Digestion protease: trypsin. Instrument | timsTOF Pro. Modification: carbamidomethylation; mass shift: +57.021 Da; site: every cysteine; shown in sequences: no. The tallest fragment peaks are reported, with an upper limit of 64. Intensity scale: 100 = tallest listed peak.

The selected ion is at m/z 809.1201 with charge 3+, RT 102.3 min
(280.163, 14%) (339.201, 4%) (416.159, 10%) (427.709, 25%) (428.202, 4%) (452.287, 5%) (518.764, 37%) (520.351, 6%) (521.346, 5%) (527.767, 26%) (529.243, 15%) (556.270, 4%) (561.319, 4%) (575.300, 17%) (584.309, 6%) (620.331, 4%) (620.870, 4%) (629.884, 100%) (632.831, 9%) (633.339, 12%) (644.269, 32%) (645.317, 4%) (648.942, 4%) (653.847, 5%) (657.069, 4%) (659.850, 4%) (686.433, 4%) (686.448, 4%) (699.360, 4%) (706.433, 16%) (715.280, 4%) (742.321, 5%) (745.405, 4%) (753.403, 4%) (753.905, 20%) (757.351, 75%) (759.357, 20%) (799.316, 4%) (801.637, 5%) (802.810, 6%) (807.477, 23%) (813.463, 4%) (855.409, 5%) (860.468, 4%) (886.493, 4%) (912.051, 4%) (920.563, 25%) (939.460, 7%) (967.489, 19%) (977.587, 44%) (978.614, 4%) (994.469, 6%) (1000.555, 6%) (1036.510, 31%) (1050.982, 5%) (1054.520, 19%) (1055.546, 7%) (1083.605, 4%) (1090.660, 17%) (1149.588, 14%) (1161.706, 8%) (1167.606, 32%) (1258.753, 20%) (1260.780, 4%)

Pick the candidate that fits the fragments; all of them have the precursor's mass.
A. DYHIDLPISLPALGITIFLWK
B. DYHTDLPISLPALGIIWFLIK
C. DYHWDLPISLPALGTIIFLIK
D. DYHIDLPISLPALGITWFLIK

D fits best. The b and y ion matches total 22 for A, 5 for B, 3 for C and 24 for D.

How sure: very high
Annotation: internal PALG at 339.201, b3 at 416.159, b7(2+) at 427.709, internal PALGI at 452.287, b9-H2O(2+) at 518.764, y4 at 520.351, b9(2+) at 527.767, b4 at 529.243, b10-H2O(2+) at 575.300, b10(2+) at 584.309, y11-H2O(2+) at 620.870, y11(2+) at 629.884, b11(2+) at 632.831, b5 at 644.269, y12(2+) at 686.433, y5 at 706.433, b14(2+) at 753.403, b6 at 757.351, y6 at 807.477, b16(2+) at 860.468, y7 at 920.563, b8 at 967.489, y8 at 977.587, b9-H2O at 1036.510, b9 at 1054.520, b19(2+) at 1083.605, y9 at 1090.660, b10-H2O at 1149.588, y10 at 1161.706, b10 at 1167.606, y11 at 1258.753